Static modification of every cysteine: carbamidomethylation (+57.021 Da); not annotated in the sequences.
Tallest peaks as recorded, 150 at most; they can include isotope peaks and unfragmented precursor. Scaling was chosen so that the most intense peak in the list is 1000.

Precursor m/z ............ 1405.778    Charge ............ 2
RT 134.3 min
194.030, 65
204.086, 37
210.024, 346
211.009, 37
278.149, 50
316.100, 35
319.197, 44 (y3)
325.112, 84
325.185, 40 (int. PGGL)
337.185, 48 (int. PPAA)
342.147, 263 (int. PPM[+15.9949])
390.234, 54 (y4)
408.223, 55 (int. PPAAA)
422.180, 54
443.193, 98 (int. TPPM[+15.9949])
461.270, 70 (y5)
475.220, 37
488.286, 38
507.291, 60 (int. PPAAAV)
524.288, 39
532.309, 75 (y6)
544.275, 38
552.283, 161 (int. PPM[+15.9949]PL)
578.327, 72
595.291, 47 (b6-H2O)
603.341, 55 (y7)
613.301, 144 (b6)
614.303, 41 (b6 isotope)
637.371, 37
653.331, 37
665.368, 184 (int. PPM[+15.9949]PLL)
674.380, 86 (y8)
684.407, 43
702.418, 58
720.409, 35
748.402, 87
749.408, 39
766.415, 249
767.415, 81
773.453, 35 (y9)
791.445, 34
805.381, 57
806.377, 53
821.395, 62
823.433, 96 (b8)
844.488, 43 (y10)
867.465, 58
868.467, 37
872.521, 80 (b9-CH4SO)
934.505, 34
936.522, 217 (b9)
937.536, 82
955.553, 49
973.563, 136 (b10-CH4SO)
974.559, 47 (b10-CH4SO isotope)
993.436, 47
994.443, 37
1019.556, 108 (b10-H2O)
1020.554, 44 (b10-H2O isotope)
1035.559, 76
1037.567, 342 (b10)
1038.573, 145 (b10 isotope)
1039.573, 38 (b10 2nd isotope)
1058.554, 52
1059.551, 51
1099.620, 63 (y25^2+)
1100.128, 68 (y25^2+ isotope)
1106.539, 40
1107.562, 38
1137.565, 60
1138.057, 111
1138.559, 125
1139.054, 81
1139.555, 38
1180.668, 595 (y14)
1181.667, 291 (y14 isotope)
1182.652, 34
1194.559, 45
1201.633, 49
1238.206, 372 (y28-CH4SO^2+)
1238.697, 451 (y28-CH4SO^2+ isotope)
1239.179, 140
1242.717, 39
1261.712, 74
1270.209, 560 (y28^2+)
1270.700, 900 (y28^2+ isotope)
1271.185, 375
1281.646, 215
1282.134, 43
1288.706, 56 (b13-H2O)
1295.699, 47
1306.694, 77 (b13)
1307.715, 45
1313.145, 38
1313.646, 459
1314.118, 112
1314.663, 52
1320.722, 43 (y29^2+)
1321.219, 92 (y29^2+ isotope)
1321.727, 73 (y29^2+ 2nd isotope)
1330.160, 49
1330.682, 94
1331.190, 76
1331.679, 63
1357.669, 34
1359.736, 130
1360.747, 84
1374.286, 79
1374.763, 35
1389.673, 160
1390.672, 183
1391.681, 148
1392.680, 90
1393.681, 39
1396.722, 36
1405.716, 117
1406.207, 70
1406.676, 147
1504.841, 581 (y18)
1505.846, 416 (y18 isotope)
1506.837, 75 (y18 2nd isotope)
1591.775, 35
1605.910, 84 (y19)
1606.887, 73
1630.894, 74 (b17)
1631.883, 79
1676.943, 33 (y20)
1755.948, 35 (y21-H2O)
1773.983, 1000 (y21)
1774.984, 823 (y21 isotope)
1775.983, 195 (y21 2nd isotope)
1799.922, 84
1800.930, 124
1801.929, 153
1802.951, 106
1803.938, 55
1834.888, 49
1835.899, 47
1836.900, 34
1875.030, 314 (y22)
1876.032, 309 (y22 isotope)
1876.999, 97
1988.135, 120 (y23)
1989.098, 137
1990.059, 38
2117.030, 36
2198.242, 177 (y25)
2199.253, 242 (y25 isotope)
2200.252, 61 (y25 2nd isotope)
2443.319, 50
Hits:
1. AVTPPM[+15.9949]PLLTPATPGGLPPAAAVAAAAATAK | 0.99
PTMs: oxidation on M6 | Molecular formula: C127H212N32O37S | Theoretical neutral mass: 2809.5412 Da | Share of listed intensity explained: 60% | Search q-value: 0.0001

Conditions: Organisms in this study: Homo sapiens and Mus musculus. Protein cleavage by trypsin. The spectra were recorded on Q Exactive.